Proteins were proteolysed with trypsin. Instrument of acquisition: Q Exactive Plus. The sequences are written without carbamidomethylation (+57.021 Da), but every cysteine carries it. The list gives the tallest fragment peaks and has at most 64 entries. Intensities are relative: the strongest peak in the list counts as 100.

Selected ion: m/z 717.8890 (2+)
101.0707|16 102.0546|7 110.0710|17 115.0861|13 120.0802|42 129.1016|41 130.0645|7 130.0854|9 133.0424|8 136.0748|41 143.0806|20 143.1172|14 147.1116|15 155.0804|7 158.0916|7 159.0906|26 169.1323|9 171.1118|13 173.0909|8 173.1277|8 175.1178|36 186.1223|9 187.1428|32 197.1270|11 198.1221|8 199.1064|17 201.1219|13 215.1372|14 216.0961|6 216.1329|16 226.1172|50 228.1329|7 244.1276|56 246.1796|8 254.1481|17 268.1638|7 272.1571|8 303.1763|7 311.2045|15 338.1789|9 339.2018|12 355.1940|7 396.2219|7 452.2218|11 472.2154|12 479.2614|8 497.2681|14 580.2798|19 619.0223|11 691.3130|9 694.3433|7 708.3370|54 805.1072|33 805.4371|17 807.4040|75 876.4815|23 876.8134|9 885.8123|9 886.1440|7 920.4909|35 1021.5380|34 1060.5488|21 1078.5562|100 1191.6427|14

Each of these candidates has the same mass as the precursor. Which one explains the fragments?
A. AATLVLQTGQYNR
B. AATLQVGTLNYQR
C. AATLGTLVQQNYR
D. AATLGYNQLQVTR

Result: C, AATLGTLVQQNYR. For the b and y ions, the match counts are 7 for A, 7 for B, 12 for C and 7 for D.

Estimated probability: 0.99
Matched peaks: immonium Q at 101.0707, a2 at 115.0861, immonium Y at 136.0748, b2 at 143.0806, internal LG-CO at 143.1172, internal AT-H2O at 155.0804, y1-NH3 at 158.0916, internal LG at 171.1118, internal AT at 173.0909, y1 at 175.1178, internal TL-CO at 187.1428, internal TL-H2O at 197.1270, internal TL at 215.1372, a3 at 216.1329, b3-H2O at 226.1172, internal VQ at 228.1329, b3 at 244.1276, internal TLG-H2O at 254.1481, internal TLG at 272.1571, y2 at 338.1789, b4-H2O at 339.2018, b5-H2O at 396.2219, y3 at 452.2218, b6-H2O at 497.2681, y4 at 580.2798, y5-NH3 at 691.3130, y5 at 708.3370, y6 at 807.4040, y7 at 920.4909, y8 at 1021.5380, y9-H2O at 1060.5488, y9 at 1078.5562, y10 at 1191.6427